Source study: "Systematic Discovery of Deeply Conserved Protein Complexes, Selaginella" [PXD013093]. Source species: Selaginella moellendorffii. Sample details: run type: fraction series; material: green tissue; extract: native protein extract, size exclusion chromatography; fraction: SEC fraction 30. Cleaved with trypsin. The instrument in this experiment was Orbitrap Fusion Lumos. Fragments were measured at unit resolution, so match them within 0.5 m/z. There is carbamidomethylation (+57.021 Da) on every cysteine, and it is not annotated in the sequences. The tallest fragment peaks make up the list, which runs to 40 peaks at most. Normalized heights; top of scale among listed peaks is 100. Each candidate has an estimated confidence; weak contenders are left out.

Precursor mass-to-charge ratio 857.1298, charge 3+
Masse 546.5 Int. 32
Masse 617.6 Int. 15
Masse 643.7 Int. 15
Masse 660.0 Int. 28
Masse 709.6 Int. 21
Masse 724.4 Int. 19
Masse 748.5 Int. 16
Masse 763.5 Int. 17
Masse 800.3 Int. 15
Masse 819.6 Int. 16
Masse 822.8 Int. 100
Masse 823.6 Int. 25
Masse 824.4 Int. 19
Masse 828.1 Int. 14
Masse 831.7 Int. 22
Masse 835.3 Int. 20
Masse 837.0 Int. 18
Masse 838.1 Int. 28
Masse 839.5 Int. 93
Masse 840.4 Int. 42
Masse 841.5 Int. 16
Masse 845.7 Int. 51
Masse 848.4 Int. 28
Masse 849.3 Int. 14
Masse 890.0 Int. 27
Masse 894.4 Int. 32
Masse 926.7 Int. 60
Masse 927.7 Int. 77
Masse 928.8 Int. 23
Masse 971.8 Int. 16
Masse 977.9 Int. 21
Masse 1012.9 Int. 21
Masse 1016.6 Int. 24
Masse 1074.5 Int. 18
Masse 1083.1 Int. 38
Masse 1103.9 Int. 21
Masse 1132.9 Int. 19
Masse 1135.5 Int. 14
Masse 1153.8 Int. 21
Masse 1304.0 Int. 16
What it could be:
1) TSIEDLDELSSLLQVPLVAGTVNR (prob. 0.65)
Measured neutral mass: 2568.368 Da
Ions assigned:
Masse 546.5 Int. 32 "y_5"
Masse 617.6 Int. 15 "y_6"
Masse 643.7 Int. 15 "b_12-H2O++"
Masse 660.0 Int. 28 "?"
Masse 709.6 Int. 21 "?"
Masse 724.4 Int. 19 "?"
Masse 748.5 Int. 16 "?"
Masse 763.5 Int. 17 "?"
Masse 800.3 Int. 15 "?"
Masse 819.6 Int. 16 "?"
Masse 822.8 Int. 100 "b_15++"
Masse 823.6 Int. 25 "?"
Masse 824.4 Int. 19 "?"
Masse 828.1 Int. 14 "?"
Masse 831.7 Int. 22 "?"
Masse 835.3 Int. 20 "?"
Masse 837.0 Int. 18 "?"
Masse 838.1 Int. 28 "?"
Masse 839.5 Int. 93 "?"
Masse 840.4 Int. 42 "?"
Masse 841.5 Int. 16 "?"
Masse 845.7 Int. 51 "?"
Masse 848.4 Int. 28 "?"
Masse 849.3 Int. 14 "?"
Masse 890.0 Int. 27 "?"
Masse 894.4 Int. 32 "?"
Masse 926.7 Int. 60 "y_9"
Masse 927.7 Int. 77 "b_17++"
Masse 928.8 Int. 23 "?"
Masse 971.8 Int. 16 "?"
Masse 977.9 Int. 21 "?"
Masse 1012.9 Int. 21 "y_19++ or b_19++"
Masse 1016.6 Int. 24 "b_9"
Masse 1074.5 Int. 18 "?"
Masse 1083.1 Int. 38 "?"
Masse 1103.9 Int. 21 "?"
Masse 1132.9 Int. 19 "?"
Masse 1135.5 Int. 14 "?"
Masse 1153.8 Int. 21 "y_11"
Masse 1304.0 Int. 16 "?"